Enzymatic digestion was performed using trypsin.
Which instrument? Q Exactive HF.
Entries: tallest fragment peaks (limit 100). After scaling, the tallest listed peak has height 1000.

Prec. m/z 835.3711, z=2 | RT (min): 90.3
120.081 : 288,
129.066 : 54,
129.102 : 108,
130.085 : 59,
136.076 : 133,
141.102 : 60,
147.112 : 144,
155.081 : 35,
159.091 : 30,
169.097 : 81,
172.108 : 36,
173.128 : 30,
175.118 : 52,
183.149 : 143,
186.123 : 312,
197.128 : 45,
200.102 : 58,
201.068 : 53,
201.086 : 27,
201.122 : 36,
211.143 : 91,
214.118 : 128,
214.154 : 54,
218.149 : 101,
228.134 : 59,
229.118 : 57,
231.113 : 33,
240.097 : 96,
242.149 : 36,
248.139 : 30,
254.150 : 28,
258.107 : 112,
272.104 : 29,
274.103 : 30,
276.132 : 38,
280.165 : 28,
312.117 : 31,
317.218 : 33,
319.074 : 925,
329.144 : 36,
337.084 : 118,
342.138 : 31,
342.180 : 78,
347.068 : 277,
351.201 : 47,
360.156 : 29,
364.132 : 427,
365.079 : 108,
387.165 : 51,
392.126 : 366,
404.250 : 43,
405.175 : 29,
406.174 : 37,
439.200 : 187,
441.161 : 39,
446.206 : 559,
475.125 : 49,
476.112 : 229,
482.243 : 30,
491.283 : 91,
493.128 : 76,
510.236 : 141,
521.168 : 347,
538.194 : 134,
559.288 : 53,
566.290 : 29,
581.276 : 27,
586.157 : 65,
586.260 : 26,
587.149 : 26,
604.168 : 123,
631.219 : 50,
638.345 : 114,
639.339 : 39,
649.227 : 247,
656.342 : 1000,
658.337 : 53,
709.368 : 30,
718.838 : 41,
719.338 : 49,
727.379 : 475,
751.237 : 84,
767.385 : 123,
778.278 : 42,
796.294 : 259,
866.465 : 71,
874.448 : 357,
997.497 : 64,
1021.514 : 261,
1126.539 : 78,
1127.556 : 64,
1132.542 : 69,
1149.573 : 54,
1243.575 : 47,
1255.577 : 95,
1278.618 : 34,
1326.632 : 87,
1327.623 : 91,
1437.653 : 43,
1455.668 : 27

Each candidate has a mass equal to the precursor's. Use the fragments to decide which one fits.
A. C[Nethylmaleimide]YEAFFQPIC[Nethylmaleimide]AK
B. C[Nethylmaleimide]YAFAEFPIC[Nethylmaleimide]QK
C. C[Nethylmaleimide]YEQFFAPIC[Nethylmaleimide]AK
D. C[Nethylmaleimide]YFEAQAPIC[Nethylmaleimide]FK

C, peptide C[Nethylmaleimide]YEQFFAPIC[Nethylmaleimide]AK.

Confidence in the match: 99%
Peak identities:
mz,ion
120.081,imm(F)
129.102,y1-H2O
130.085,y1-NH3
136.076,imm(Y)
141.102,int AP-CO
147.112,y1
169.097,int AP
183.149,int PI-CO
201.068,a1
201.122,y2-NH3
211.143,int PI
218.149,y2
240.097,int EQ-H2O
248.139,int QF-CO
258.107,int EQ
276.132,int QF
364.132,a2
387.165,int EQF-H2O
392.126,b2
405.175,int EQF
439.200,int PIC[Nethylmaleimide]
446.206,y3
510.236,int APIC[Nethylmaleimide]
521.168,b3
559.288,y4
631.219,b4-H2O
649.227,b4
656.342,y5
727.379,y6
778.278,b5-H2O
796.294,b5
874.448,y7
1021.514,y8
1132.542,y9-NH3
1149.573,y9
1278.618,y10